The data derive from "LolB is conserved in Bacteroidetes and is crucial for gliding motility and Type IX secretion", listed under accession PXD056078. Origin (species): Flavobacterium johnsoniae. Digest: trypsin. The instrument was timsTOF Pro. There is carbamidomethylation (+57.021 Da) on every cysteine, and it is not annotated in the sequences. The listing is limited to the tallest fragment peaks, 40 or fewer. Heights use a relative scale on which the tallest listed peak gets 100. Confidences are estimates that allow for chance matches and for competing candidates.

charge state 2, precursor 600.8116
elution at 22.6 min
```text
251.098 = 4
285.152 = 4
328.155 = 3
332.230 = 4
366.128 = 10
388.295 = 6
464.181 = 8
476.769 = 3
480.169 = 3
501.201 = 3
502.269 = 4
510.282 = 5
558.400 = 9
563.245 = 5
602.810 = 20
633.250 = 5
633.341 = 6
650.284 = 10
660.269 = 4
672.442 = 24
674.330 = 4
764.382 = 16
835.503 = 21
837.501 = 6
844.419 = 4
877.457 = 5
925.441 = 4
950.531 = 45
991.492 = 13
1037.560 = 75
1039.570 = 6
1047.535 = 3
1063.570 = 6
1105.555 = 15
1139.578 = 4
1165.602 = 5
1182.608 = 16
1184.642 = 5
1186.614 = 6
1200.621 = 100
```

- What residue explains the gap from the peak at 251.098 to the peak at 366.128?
  Difference 115.030, in line with aspartate (D) (residue mass 115.027).

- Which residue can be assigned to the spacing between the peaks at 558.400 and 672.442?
  The match is asparagine (N): gap 114.042, residue mass 114.043.

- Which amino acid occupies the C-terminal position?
  Lysine (K).

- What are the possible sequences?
  YSDYNAVIKK (99%)

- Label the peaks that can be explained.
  {"251.10": "b2", "366.13": "b3", "388.30": "y3", "464.18": "DYNA internal", "480.17": "SDYN internal", "510.28": "y9-H2O^2", "558.40": "y5", "672.44": "y6", "835.50": "y7", "950.53": "y8", "1037.56": "y9", "1200.62": "p"}

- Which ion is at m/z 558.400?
  m/z 558.400 is assigned as y5, that is, the last 5 residues (AVIKK), charge 1+.

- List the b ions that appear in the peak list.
  b2 and b3.

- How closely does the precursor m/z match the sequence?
  theoretical_mz=600.8166; error=-8.3 ppm.